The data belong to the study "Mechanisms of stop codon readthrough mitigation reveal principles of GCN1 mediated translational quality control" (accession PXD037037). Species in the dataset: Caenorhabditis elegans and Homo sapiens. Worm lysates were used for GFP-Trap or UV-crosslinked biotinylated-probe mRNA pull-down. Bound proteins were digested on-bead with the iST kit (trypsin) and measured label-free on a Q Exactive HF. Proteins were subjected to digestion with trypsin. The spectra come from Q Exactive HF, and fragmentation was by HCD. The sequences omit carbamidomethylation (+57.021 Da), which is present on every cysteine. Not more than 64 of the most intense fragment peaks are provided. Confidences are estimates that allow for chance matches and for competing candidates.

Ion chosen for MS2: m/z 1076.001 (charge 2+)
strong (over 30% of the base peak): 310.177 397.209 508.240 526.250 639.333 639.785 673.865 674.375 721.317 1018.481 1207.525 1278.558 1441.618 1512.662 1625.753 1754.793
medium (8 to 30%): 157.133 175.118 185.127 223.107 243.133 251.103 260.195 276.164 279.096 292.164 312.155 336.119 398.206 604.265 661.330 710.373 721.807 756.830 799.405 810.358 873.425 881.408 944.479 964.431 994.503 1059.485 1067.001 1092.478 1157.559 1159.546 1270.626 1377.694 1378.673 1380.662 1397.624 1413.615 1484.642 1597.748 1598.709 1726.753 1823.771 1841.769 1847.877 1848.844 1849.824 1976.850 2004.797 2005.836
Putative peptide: DYGITREEQDAYAIESYK, 0.99
Chemical formula: C94H139N23O35 | Theoretical neutral mass: 2149.9804 Da | Share of listed intensity explained: 67% | Backbone bonds with an ion: 12 of 17 | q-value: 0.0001 | From protein: Acetyl-CoA C-acetyltransferase (CELE_T02G5.7, Q22101) | Protein positions: 167-184 | Organism: Caenorhabditis elegans | Precursor neutral mass: 2149.987 Da | Stretches of unproven order: I4-E8, Y17-K18
Annotated peaks: internal AI-CO = 157.133 | internal AI = 185.127 | internal IE = 243.133 | a2 = 251.103 | b2 = 279.096 | y2-H2O = 292.164 | y2 = 310.177 | b3 = 336.119 | y3 = 397.209 | y4-H2O = 508.240 | y4 = 526.250 | b10²⁺ = 604.265 | y5 = 639.333 | b11²⁺ = 639.785 | y6 = 710.373 | b12²⁺ = 721.317 | b13²⁺ = 756.830 | y7 = 873.425 | y8 = 944.479 | b8 = 964.431 | y17²⁺ = 1018.481 | y9 = 1059.485 | p-H2O²⁺ = 1067.001 | b9 = 1092.478 | b10 = 1207.525 | b11 = 1278.558 | b12 = 1441.618 | b13 = 1512.662 | a14 = 1597.748 | b14 = 1625.753 | b15 = 1754.793